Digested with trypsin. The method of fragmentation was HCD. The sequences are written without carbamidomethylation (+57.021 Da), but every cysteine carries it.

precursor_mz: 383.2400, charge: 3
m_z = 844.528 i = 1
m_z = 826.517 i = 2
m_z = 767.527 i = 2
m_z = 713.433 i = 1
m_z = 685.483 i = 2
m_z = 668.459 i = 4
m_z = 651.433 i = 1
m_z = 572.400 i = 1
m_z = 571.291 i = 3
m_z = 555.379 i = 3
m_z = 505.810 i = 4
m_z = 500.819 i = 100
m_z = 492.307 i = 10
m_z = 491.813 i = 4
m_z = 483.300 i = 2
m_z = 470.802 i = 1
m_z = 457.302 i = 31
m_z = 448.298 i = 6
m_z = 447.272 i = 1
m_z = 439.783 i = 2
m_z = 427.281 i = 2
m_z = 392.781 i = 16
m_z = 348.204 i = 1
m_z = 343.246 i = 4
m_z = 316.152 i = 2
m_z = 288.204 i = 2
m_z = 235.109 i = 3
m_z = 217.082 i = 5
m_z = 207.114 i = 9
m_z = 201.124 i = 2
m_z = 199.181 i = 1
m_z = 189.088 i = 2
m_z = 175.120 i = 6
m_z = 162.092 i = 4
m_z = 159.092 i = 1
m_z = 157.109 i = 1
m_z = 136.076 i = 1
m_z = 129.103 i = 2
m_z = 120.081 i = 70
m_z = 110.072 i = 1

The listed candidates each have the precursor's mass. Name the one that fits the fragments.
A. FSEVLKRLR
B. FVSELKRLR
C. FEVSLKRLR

Candidate A.

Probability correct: 90%
Peak labels: 120.081 imm. F | 157.109 y_1-H2O | 175.120 y_1 | 189.088 SE-CO internal | 207.114 a_2 | 217.082 SE internal | 235.109 b_2 | 288.204 y_2 | 316.152 SEV internal | 343.246 y_5++ | 392.781 y_6++ | 427.281 y_3-NH3 | 448.298 y_7-H2O++ | 457.302 y_7++ | 491.813 y_8-H2O++ | 492.307 y_8-NH3++ | 500.819 y_8++ | 555.379 y_4-NH3 | 572.400 y_4 | 668.459 y_5-NH3 | 685.483 y_5 | 767.527 y_6-NH3